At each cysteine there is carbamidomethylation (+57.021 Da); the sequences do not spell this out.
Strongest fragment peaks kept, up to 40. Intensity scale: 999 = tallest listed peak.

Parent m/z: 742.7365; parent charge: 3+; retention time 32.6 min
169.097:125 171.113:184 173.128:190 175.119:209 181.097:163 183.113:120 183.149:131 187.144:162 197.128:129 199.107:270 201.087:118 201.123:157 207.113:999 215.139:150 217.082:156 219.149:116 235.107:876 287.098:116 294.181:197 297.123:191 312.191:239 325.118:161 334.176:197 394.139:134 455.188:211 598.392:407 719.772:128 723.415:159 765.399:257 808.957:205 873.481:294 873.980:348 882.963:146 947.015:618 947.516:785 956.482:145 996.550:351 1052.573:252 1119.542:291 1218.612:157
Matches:
* AYVFESLRPTPELSYAVRK, fairly confident, 90%
Modified residues: none; Chemical formula: C103H160N26O29; Calculated mass: 2225.1845 Da; Precursor error: +1.4 ppm; Share of listed intensity explained: 59%; Bond coverage: 5 of 18; Protein: Phosphoglucomutase (pgcA_2, C7G8F2); Protein positions: 114-132; Protein's organism: Roseburia intestinalis; Neutral mass: 2225.188 Da; Residues whose order the peaks leave open: A1-Y2, S6-L13, S14-K19
Labelled peaks:
* 171.113 = int. AV
* 173.128 = int. SL-CO
* 181.097 = int. PT-H2O
* 183.113 = int. SL-H2O
* 199.107 = int. PT
* 201.123 = int. SL
* 207.113 = a2
* 217.082 = int. ES
* 235.107 = b2
* 334.176 = b3
* 723.415 = y6
* 808.957 = y14^2
* 873.481 = y15^2
* 873.980 = y15^2+i
* 947.015 = y16^2
* 947.516 = y16^2+i
* 996.550 = y17^2

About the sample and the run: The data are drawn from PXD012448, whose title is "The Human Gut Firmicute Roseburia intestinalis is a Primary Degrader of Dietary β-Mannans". Sampled organism(s): Roseburia intestinalis L1-82. Sample conditions: strain: L1-82; genome: PRJNA30005; medium: YCFA with 0.5% glucose; time: mid-exponential phase. Digestion was done with trypsin. Instrument: Q Exactive, HCD.